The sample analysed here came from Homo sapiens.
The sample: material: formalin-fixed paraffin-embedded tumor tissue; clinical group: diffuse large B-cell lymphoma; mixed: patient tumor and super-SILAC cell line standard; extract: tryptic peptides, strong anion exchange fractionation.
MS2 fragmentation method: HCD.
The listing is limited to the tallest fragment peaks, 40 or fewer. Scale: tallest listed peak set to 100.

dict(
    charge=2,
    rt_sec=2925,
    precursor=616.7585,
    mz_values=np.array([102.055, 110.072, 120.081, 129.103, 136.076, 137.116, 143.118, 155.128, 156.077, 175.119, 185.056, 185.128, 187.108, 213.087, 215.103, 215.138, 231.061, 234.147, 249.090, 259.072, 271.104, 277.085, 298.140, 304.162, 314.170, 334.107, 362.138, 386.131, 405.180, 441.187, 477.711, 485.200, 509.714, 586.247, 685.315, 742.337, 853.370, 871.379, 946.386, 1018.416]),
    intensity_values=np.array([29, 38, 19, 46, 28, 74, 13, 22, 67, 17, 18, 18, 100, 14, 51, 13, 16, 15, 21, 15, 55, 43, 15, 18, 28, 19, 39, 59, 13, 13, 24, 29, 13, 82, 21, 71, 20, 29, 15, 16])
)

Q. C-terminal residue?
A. Histidine, H.

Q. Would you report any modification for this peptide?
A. Yes, this peptide has oxidation on M3.

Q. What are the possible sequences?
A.
* DVM[+15.9949]EGVTVDDH: 0.99

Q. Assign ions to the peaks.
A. 102.055 -> E immonium, 110.072 -> H immonium, 156.077 -> y1, 187.108 -> a2, 215.103 -> b2, 231.061 -> int DD, 249.090 -> int M[+15.9949]E-CO, 271.104 -> y2, 277.085 -> int M[+15.9949]E, 298.140 -> b3-CH4SO, 334.107 -> int M[+15.9949]EG, 362.138 -> b3, 386.131 -> y3, 477.711 -> y9-CH4SO^2, 485.200 -> y4, 509.714 -> y9^2, 586.247 -> y5, 685.315 -> y6, 742.337 -> y7, 853.370 -> y8-H2O, 871.379 -> y8, 1018.416 -> y9

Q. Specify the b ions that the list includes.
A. b2 and b3.

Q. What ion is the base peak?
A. The peak at m/z 187.108 is assigned to a2, which represents the first 2 residues (DV), charge 1+, minus CO.

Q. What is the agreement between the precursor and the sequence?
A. Calculated m/z: 616.7586; error: -0.2 ppm.

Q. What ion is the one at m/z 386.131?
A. m/z 386.131 = y3; the last 3 residues (DDH), charge 1+.